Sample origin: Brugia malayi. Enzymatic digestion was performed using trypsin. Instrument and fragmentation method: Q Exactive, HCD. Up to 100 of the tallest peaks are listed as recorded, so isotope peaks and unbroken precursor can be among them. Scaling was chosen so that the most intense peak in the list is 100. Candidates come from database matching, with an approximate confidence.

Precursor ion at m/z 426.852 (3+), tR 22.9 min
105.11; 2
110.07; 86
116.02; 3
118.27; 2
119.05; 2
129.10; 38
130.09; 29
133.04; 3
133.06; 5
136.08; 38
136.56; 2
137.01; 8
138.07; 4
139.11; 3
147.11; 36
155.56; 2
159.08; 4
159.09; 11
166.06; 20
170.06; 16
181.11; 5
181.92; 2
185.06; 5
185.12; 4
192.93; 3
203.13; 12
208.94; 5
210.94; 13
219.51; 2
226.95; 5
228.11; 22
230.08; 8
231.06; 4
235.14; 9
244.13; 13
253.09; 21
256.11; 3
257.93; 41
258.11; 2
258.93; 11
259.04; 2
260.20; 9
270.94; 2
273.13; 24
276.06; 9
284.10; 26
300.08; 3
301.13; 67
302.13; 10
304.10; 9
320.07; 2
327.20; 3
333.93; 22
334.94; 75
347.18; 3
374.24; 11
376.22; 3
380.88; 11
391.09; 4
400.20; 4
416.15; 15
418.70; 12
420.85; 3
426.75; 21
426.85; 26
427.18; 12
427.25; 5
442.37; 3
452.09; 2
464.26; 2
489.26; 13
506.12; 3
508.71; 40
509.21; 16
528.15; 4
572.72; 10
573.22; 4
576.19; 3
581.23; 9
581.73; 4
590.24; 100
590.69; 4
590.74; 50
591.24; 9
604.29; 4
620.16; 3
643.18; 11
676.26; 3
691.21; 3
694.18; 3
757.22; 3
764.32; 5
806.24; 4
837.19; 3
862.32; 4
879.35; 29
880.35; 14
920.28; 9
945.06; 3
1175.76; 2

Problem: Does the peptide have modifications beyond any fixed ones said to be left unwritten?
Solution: Yes, carbamidomethylation on C5.

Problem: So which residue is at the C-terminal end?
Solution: K (lysine).

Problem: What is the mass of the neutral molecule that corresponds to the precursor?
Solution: 1277.534 Da; that is (m/z − 1.00728) times 3.

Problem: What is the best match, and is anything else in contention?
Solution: VYHDC(+57.02)DDNLK
Match probability: 0.99

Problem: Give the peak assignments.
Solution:
Imm-H 110.07
y1-18 129.10
y1-17 130.09
Imm-C(cam) 133.04
Imm-Y 136.08
y1 147.11
a2 235.14
b4(2+) 258.11
y2 260.20
y3 374.24
internal-DC(+57.02)D 391.09
b3 400.20
internal-YHD 416.15
parent-18(3+) 420.85
parent(3+) 426.85
parent(3+) 13C 427.18
y4 489.26
internal-DC(+57.02)DD 506.12
y8(2+) 508.71
y8(2+) 13C 509.21
internal-HDC(+57.02)D 528.15
internal-YHDC(+57.02) 576.19
y9-18(2+) 581.23
y9-18(2+) 13C 581.73
y9(2+) 590.24
y9(2+) 13C 590.74
y9(2+) 13C2 591.24
y5 604.29
y6 764.32
y7-17 862.32
y7 879.35
y7 13C 880.35

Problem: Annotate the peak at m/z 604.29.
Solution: m/z: 604.29 | Ion: y5 | Description: the last 5 residues (DDNLK), charge 1+

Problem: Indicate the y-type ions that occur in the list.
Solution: y1, y2, y3, y4, y5, y6, y7, y8 and y9.

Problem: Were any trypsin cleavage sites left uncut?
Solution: Count: 0.

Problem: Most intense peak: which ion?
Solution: What appears at m/z 590.24 is y9(2+), namely the last 9 residues (YHDCDDNLK), charge 2+.